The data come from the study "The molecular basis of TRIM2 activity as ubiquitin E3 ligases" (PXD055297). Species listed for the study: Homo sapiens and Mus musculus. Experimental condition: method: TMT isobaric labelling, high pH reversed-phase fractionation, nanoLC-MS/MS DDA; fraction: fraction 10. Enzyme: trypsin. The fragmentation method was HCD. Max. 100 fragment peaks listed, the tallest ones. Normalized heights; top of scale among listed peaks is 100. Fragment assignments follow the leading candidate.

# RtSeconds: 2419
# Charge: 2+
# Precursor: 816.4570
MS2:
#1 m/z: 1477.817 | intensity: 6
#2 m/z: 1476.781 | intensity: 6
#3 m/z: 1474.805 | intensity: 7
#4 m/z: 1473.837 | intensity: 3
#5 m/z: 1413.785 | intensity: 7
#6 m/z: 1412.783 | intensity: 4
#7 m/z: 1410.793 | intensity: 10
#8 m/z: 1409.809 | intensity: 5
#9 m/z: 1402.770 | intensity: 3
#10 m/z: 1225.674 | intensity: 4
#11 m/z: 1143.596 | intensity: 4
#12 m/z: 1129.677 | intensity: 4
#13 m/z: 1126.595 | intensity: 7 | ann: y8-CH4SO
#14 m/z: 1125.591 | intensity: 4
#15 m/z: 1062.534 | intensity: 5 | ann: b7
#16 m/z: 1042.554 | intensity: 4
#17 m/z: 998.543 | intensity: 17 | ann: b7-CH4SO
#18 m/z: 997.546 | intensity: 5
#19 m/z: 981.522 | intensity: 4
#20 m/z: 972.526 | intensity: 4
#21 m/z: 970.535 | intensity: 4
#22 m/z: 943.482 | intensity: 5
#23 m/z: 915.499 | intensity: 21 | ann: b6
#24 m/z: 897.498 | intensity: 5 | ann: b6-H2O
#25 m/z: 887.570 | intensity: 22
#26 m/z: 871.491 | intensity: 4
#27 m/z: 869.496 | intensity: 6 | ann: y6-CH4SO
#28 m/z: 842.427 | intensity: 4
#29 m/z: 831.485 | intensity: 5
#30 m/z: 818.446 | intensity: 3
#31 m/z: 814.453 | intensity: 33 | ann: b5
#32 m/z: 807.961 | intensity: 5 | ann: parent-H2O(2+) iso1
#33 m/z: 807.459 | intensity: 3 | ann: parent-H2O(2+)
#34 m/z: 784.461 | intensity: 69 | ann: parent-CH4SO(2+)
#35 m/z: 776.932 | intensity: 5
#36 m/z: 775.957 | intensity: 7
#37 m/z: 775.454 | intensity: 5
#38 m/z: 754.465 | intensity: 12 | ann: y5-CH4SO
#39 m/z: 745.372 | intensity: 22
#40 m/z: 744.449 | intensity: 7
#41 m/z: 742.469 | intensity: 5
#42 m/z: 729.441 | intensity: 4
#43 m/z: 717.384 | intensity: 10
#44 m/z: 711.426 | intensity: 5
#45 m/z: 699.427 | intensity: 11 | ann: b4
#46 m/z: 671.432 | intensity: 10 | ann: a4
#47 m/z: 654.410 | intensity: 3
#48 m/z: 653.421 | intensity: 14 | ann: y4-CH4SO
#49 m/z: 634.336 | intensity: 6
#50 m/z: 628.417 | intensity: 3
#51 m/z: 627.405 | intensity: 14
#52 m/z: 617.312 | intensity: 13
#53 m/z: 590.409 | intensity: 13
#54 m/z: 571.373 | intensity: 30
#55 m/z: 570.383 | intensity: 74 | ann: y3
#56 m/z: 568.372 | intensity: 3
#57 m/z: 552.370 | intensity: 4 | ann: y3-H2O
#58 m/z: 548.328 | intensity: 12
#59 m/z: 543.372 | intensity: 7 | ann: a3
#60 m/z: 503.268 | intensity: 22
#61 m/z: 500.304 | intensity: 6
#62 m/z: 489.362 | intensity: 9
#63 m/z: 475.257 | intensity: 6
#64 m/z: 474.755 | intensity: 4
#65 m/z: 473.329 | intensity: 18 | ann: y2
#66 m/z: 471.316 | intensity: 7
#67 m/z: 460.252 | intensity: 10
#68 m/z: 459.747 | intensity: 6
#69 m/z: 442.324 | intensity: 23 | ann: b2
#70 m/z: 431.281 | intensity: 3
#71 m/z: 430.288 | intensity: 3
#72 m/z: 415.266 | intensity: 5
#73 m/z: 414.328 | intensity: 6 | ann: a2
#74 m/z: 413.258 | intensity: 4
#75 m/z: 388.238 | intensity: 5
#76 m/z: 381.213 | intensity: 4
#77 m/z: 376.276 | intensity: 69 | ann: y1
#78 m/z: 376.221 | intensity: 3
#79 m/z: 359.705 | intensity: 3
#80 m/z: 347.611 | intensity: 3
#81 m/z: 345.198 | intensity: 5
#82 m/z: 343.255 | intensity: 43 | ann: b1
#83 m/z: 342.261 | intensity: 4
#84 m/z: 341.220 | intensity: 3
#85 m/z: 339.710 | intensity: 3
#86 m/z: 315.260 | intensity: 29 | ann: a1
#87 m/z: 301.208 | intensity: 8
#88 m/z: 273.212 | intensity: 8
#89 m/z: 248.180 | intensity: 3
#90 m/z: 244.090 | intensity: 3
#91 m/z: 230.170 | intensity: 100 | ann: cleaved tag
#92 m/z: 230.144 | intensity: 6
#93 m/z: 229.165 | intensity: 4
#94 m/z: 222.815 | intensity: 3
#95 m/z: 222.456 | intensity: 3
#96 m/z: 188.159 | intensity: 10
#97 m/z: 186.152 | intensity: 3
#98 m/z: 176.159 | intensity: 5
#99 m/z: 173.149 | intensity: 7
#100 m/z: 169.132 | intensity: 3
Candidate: (+229.16)-IVEQDTM(+15.99)PPK(+229.16)
Conf.: near certain, 99%
Mods: a TMT 6/10/11-plex tag on the N-terminus, oxidation on M7 and a TMT 6/10/11-plex tag on K10
Molecular formula: C66[13C]8H124N14[15N]2O22S
Precursor error: -0.7 ppm
Bonds covered: 8 of 9
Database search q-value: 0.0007